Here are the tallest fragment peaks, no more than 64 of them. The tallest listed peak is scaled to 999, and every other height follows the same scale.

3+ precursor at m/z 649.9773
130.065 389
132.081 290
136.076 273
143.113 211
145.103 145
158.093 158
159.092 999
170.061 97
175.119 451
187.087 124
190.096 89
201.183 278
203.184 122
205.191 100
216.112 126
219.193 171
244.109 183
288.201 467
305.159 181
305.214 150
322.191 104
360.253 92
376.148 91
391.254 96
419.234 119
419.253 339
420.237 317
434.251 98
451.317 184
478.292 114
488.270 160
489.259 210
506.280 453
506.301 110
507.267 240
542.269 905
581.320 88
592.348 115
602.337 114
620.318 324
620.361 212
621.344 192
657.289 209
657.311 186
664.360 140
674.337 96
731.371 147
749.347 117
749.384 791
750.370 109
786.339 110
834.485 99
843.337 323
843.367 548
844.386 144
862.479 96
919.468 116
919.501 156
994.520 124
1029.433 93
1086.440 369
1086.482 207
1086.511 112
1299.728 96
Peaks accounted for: 175.119 [y(1) +R], 322.191 [y(2) +F], 542.269 [y(4) +GY], 657.289 [y(5) +D], 786.339 [y(6) +E], 843.367 [y(7) +G], 1029.433 [y(8) +W], 1086.482 [y(9) +G], 419.253 [b(1) +[iTRAQ8plex]-N], 506.280 [b(2) +S], 749.384 [b(4) +WG], 862.479 [b(5) +I], 919.501 [b(6) +G], 158.093 [y(1)-NH3], 305.159 [y(2)-NH3], 488.270 [b(2)-H2O], 489.259 [b(2)-NH3], 731.371 [b(4)-H2O], 391.254 [a(1)], 478.292 [a(2)], 664.360 [a(3)], 216.112 [internal WG-CO], 244.109 [internal WG], 136.076 [immonium Y], 159.092 [immonium W], 305.214 [cleaved tag]
Best match: [iTRAQ8plex]-NSWGIGWGEDGYFR
Posterior probability: 99%
Mods: an iTRAQ 8-plex tag on the N-terminus
Formula: C83[13C]7H122N23[15N]O25
Calculated monoisotopic mass: 1946.9218 Da
Matched intensity: 53%
Backbone bonds with an ion: 11 of 13
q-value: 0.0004
From protein: Dipeptidyl peptidase 1 (CTSC, A0ABI7Y3X7)
Order taken from the database: W3-G4, G11-Y12

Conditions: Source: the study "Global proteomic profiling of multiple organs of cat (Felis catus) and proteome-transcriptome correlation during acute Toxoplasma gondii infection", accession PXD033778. The analysed material came from Felis catus. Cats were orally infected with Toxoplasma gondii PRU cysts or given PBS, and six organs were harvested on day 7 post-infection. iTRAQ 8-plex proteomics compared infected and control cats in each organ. The sample: time: 7 days post-infection. Digestion enzyme: trypsin. Run on TripleTOF 5600.